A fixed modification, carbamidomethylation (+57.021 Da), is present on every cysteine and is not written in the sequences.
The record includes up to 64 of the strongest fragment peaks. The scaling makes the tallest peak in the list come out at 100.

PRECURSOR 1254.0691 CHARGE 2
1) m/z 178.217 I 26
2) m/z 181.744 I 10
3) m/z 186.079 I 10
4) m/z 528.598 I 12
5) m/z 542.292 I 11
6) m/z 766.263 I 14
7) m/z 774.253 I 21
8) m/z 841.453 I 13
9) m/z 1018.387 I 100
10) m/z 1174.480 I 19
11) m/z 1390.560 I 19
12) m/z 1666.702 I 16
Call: IQSNVEGLYLTDGVPFSCCNPH
Estimated probability: 0.90
Other contenders: none close
PTMs: only the fixed ones; Molecular formula: C108H163N29O36S2; Mass error: -0.8 ppm; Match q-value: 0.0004; Source protein: Rod outer segment membrane protein 1 (ROM1, Q03395); Position in protein: 199-220; Taxon: Homo sapiens; Measured neutral mass: 2506.124 Da; Termini: one end was not made by the enzyme
Ion assignments: 542.292 b(5), 766.263 internal PFSCCN, 774.253 y(6), 841.453 b(8), 1018.387 y(8), 1174.480 y(10), 1390.560 y(12), 1666.702 y(14)

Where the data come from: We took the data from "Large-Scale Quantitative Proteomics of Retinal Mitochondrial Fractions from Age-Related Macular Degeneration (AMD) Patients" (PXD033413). The sample is from Homo sapiens. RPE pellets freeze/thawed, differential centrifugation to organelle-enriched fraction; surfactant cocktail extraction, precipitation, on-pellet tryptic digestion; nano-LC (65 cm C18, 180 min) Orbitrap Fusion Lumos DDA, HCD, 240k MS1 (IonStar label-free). Conditions of this sample: material: retinal pigment epithelium, organelle-enriched fraction; clinical group: early AMD (Minnesota Grading System stage 2). Cleavage enzyme: trypsin. MS instrument: Orbitrap Fusion Lumos.